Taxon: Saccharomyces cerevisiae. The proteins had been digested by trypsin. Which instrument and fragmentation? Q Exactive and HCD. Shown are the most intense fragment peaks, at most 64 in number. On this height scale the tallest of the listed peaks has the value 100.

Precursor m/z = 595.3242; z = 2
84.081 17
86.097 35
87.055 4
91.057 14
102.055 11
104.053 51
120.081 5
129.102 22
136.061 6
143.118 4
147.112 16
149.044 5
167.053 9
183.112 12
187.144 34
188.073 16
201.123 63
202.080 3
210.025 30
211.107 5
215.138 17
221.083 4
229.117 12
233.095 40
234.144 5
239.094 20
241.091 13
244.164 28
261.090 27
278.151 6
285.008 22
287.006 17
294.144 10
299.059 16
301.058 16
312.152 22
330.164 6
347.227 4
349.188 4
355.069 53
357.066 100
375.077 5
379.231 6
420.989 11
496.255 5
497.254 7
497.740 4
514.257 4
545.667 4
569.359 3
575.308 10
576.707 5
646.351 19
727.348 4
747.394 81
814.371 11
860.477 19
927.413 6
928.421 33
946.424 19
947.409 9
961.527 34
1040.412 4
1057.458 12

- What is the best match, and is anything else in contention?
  {"EVTITANNLSK": 0.99}

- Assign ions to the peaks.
  84.08 immonium K-NH3, 86.10 immonium L/I, 87.06 immonium N, 102.06 a1, 129.10 y1-H2O, 147.11 y1, 201.12 a2, 211.11 b2-H2O, 229.12 b2, 234.14 y2, 312.15 b3-H2O, 330.16 b3, 347.23 y3, 575.31 y5, 646.35 y6, 747.39 y7, 860.48 y8, 961.53 y9

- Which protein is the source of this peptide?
  Transcription elongation factor SPT5 (SPT5, P27692), residues 622 to 632.

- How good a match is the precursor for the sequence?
  With a calculated m/z of 595.3248, the error comes to -1.0 ppm.